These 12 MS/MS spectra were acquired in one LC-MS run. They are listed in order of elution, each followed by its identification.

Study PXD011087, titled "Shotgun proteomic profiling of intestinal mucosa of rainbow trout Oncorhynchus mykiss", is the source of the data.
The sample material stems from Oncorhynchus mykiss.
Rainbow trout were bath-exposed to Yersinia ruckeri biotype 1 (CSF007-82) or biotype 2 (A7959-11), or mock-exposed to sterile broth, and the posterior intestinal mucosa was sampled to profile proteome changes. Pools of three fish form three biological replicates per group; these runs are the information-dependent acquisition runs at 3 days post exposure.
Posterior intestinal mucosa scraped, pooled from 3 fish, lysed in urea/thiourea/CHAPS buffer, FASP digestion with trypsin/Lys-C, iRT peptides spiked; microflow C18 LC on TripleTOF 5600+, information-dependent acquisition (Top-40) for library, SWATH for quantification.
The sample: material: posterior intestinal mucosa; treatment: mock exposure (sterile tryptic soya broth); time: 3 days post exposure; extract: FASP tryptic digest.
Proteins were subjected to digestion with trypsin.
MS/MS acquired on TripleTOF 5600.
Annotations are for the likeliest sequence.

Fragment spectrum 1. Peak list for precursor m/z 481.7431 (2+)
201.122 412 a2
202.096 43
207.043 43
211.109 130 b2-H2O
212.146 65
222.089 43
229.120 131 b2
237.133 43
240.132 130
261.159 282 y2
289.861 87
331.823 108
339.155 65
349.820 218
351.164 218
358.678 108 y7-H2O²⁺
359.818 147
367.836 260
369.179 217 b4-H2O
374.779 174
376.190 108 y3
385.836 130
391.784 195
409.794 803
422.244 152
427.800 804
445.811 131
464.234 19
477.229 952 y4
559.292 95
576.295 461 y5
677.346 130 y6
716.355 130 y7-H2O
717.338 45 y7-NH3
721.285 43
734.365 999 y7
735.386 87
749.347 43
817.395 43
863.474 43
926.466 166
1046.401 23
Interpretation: EVGTVTDNK
How sure: 0.99

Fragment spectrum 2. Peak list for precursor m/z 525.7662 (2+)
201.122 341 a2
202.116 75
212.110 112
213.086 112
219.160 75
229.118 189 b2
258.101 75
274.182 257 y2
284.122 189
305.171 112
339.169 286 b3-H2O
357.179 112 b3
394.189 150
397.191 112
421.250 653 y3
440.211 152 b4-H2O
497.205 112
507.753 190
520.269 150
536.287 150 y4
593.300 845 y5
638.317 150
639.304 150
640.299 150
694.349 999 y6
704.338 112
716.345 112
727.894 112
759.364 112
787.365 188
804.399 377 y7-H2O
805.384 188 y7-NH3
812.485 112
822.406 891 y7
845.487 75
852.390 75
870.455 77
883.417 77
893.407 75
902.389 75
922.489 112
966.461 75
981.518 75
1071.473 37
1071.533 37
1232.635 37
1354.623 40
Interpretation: EVQTGDFVR
How sure: 0.99

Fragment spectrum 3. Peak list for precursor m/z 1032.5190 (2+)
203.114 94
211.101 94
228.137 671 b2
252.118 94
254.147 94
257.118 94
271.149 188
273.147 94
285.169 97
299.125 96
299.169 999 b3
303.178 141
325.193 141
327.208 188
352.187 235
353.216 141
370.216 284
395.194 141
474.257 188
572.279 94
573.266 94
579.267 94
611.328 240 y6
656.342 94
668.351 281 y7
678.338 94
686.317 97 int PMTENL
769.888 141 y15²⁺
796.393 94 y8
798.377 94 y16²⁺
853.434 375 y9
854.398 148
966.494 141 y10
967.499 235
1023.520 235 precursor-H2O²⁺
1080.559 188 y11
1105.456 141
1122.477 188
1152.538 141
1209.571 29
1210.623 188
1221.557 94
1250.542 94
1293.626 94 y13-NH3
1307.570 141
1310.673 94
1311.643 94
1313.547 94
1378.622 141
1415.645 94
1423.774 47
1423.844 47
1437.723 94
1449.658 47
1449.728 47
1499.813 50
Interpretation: VQAAVGPMTENLGQGHGQAAK
How sure: 0.99

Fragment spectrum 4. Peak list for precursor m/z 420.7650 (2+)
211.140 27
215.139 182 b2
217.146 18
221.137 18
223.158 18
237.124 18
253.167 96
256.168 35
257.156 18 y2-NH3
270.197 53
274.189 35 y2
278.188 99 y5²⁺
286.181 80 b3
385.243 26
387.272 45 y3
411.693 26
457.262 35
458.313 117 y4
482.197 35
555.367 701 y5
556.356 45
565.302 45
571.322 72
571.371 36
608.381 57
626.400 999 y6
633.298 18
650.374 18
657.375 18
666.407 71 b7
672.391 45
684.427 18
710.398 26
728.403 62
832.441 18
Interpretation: TIAPALVR
How sure: 0.90

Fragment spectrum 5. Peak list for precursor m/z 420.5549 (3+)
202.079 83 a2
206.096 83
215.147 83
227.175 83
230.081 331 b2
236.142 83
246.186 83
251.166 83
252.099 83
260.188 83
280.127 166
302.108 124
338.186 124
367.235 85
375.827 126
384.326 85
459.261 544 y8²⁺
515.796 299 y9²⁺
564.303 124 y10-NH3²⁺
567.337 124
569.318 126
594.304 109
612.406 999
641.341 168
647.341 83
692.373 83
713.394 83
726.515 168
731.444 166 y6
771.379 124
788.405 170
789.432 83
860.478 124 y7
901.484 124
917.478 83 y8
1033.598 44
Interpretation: DNLGEDLDKLK
How sure: 0.90

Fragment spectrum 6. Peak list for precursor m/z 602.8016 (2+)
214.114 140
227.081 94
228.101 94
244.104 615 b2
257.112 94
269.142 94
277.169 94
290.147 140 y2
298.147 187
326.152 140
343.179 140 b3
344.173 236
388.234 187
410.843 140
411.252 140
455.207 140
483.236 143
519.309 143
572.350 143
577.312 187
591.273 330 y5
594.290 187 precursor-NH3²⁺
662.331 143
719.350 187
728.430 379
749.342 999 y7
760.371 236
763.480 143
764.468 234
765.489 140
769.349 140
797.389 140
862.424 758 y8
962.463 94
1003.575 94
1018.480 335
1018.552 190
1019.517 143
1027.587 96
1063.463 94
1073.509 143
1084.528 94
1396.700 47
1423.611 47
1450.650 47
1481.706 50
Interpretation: WGVISASVDDR
How sure: 0.99

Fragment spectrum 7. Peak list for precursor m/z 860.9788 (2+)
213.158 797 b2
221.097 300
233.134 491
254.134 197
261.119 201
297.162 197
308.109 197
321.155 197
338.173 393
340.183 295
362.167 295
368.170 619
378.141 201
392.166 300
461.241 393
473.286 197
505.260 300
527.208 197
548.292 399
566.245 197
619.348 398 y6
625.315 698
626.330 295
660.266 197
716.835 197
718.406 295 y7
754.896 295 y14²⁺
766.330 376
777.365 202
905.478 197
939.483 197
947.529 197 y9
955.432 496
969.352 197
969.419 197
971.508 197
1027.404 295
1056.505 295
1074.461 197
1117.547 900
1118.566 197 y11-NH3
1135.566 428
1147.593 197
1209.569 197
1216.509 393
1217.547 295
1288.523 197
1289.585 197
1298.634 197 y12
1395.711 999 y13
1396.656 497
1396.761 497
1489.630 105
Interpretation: VLLPYTSTQVAVSNTK
How sure: 0.90

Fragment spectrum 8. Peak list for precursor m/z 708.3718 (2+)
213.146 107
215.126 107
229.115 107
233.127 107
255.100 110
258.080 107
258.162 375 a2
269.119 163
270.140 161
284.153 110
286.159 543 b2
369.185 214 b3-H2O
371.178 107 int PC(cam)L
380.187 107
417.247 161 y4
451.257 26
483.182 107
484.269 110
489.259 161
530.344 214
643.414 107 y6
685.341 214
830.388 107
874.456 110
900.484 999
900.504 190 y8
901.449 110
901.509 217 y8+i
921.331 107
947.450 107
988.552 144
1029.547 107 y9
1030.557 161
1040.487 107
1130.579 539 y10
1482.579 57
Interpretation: VWTEPC(cam)LLQAAK
How sure: 0.90

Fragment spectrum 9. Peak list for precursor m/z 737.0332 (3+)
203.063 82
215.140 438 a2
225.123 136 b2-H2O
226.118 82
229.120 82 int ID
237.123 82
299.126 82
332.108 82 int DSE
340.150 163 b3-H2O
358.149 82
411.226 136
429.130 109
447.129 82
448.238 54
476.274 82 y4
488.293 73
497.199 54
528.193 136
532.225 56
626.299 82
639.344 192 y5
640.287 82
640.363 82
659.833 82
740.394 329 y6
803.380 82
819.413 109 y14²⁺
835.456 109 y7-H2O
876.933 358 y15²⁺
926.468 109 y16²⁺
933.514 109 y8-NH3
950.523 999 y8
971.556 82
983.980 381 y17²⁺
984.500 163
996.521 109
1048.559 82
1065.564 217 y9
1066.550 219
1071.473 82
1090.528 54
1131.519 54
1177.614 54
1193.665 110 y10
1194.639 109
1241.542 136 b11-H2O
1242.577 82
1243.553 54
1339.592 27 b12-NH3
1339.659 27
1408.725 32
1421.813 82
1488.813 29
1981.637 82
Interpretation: EIDVDSEDLKDPLTYSITR
How sure: 0.99

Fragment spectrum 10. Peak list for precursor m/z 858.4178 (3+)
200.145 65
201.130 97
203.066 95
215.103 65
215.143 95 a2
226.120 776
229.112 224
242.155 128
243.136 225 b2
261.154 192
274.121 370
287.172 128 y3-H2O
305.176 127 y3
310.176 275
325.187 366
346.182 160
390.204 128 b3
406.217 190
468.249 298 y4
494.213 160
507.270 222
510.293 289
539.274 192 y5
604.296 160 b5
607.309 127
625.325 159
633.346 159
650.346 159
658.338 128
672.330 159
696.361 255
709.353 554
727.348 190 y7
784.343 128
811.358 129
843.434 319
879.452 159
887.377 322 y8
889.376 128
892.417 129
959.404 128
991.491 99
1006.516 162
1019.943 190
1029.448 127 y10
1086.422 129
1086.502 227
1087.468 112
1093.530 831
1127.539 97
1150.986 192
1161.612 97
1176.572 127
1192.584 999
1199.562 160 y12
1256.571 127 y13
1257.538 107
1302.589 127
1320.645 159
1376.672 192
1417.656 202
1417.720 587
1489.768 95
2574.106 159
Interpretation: LEFVDVATGSLGQGLGAAC(cam)GMAYTGK
How sure: 0.90

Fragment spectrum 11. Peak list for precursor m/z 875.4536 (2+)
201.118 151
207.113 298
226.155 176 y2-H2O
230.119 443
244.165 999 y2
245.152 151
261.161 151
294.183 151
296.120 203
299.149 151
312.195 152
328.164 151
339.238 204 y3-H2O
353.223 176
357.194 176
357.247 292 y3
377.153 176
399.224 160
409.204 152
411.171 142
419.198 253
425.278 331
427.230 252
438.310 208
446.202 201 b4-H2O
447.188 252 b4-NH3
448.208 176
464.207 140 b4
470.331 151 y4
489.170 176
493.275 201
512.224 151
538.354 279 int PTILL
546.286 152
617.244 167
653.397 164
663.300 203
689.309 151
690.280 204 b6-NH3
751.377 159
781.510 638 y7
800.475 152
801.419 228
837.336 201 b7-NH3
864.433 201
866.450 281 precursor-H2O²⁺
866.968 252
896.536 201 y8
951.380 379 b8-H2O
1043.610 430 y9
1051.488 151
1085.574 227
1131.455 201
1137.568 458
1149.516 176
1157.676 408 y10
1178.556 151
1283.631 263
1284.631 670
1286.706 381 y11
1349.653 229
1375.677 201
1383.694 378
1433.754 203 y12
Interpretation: QTSFENFDPTILLPK
How sure: 0.99

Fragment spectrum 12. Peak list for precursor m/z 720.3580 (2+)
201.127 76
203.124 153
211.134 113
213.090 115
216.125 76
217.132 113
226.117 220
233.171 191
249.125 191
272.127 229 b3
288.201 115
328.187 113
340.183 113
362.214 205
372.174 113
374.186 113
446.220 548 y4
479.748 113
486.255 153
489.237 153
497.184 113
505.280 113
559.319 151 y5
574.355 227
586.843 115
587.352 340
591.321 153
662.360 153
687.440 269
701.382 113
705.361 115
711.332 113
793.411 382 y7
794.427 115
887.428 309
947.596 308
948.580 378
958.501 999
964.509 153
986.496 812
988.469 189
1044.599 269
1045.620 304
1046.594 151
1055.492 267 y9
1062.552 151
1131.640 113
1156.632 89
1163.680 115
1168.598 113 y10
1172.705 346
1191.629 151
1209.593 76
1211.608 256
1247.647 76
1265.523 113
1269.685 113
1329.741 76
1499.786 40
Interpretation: GDVLDFFSLPDSK
How sure: 0.90